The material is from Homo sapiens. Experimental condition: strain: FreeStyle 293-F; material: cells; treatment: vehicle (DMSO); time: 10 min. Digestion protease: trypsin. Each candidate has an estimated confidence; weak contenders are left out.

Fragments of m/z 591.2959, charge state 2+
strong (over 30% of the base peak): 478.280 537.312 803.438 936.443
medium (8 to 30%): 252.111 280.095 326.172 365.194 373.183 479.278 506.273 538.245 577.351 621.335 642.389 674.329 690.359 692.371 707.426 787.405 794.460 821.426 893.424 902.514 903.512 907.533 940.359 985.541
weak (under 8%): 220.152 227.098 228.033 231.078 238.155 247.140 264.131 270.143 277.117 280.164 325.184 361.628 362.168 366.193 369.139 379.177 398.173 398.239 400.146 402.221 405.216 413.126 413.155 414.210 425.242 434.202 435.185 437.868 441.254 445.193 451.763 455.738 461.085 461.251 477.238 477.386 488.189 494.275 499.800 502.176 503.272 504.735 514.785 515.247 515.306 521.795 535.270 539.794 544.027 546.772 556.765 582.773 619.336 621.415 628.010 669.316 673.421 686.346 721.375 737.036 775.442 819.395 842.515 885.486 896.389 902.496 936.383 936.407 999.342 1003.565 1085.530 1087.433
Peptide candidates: {"NHLLPDIVTC(cam)": "probable, 90%"}
Modifications: carbamidomethylation on C10
Chemical formula: C51H84N14O16S
Monoisotopic mass: 1180.5910 Da
Explained intensity: 23%
Backbone bonds with an ion: 7 of 9
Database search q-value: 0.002
Protein: Cancer-related nucleoside-triphosphatase (NTPCR, Q9BSD7)
Organism: Homo sapiens
Termini: one end was not made by the enzyme
What each peak is:
280.10	y2
252.11	b2
365.19	b3
478.28	b4
690.36	b6
803.44	b7
402.22	b7^2+
902.51	b8
451.76	b8^2+
1003.57	b9
461.25	b4-17
885.49	b8-17
985.54	b9-18
326.17	int. LPD
425.24	int. PDIV